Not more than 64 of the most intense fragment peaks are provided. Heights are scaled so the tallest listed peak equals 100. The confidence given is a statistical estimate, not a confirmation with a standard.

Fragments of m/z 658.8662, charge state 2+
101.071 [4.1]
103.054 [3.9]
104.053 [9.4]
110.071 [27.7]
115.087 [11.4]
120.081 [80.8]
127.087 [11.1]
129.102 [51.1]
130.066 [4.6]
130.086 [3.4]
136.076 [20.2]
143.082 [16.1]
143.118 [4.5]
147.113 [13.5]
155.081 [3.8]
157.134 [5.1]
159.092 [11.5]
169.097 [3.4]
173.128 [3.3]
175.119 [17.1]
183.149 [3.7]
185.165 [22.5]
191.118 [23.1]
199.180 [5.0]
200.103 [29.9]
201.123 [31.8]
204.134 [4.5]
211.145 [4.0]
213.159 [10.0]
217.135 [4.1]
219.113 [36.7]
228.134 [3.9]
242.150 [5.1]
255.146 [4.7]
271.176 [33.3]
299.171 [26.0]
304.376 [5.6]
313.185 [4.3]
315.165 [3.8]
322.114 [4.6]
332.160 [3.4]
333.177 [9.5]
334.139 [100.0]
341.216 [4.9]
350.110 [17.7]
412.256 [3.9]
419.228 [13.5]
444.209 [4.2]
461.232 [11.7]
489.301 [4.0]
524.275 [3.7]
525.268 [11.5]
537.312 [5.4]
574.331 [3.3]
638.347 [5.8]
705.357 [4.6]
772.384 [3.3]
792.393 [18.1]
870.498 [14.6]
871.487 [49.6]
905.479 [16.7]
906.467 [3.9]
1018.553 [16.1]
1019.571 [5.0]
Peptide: AAGVILSMIQEGK 99%
Modified residues: none | Mass error: +0.7 ppm | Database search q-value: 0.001
Assignments:
  147.11 y1
  204.13 y2
  333.18 y3
  461.23 y4
  705.36 y6
  792.39 y7
  905.48 y8
  1018.55 y9
  143.08 b2
  200.10 b3
  299.17 b4
  412.26 b5
  129.10 y1-H2O
  130.09 y1-NH3
  315.17 y3-H2O
  444.21 y4-NH3
  115.09 a2
  271.18 a4
  228.13 int AGV
  341.22 int AGVI
  101.07 Q immonium
  104.05 M immonium

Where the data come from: organism=Prorocentrum donghaiense. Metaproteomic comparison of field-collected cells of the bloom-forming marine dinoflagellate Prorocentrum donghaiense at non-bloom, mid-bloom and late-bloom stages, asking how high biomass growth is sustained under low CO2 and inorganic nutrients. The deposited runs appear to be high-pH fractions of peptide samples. The sample: material: cells (field phytoplankton); setting: coastal sea, dinoflagellate bloom area; extract: tryptic peptides, high-pH reversed-phase fraction. The digest was prepared with trypsin. Instrument: Q Exactive HF (fragmentation by HCD).